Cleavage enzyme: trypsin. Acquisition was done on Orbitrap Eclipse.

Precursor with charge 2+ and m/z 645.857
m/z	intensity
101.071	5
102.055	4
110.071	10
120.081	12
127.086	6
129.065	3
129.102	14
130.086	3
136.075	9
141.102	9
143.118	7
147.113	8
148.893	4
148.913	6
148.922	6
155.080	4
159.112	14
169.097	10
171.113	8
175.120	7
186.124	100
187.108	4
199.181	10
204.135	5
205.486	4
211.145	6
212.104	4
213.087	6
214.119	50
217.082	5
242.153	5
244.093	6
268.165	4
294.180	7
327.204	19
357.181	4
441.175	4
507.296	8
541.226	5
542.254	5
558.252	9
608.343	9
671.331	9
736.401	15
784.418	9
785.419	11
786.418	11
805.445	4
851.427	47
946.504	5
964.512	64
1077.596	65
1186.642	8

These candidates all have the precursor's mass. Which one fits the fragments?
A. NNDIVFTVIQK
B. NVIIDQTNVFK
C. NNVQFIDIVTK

The peptide is NVIIDQTNVFK (B).

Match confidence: secure
Assigned peaks: 101.071 (imm(Q)), 120.081 (imm(F)), 129.102 (y1-H2O), 130.086 (y1-NH3), 147.113 (y1), 186.124 (a2), 214.119 (b2), 244.093 (int. DQ), 294.180 (y2), 327.204 (b3), 507.296 (y4), 608.343 (y5), 736.401 (y6), 784.418 (b7), 851.427 (y7), 946.504 (y8-H2O), 964.512 (y8), 1077.596 (y9)